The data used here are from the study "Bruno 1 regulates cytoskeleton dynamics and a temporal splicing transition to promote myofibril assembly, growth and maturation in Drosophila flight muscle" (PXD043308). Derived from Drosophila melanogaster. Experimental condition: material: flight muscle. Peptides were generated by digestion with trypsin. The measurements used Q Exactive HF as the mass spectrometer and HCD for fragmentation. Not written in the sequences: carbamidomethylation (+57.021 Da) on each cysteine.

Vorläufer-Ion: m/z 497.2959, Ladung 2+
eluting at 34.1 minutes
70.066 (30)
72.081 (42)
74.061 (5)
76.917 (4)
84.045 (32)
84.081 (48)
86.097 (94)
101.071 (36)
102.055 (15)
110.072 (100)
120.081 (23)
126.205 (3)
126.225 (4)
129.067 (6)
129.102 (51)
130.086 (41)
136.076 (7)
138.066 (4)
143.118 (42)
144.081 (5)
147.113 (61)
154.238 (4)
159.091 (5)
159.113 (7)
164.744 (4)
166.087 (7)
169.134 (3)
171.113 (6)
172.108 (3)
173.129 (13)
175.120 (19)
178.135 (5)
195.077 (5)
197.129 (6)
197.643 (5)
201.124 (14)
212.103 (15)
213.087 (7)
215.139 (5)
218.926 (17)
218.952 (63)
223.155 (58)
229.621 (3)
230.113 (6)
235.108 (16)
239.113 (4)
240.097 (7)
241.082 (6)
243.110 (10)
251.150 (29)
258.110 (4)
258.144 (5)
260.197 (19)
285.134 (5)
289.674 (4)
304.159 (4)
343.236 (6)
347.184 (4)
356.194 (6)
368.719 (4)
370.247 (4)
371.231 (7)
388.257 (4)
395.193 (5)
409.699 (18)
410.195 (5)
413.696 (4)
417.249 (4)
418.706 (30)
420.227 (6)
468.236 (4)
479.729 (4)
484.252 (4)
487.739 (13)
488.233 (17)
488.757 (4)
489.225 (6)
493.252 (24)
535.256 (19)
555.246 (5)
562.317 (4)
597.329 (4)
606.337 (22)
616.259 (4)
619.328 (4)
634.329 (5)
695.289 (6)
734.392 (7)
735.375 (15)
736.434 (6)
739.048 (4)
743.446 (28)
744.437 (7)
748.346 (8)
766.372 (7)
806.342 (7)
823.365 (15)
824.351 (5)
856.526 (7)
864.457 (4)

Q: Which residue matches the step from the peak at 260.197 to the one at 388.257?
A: Observed 128.060, residue mass 128.059, matched to glutamine (Q).

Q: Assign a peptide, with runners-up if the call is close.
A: HINQIQLK 99%

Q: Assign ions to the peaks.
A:
147.113 y1
260.197 y2
388.257 y3
743.446 y6
856.526 y7
251.150 b2
493.252 b4
606.337 b5
734.392 b6
129.102 y1-H2O
130.086 y1-NH3
370.247 y3-H2O
371.231 y3-NH3
347.184 b3-H2O
223.155 a2
356.194 internal-INQ
484.252 internal-NQIQ
84.045 immonium Q-NH3
84.081 immonium K-NH3
86.097 immonium L/I
101.071 immonium Q
110.072 immonium H

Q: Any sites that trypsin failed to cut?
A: The peptide contains none.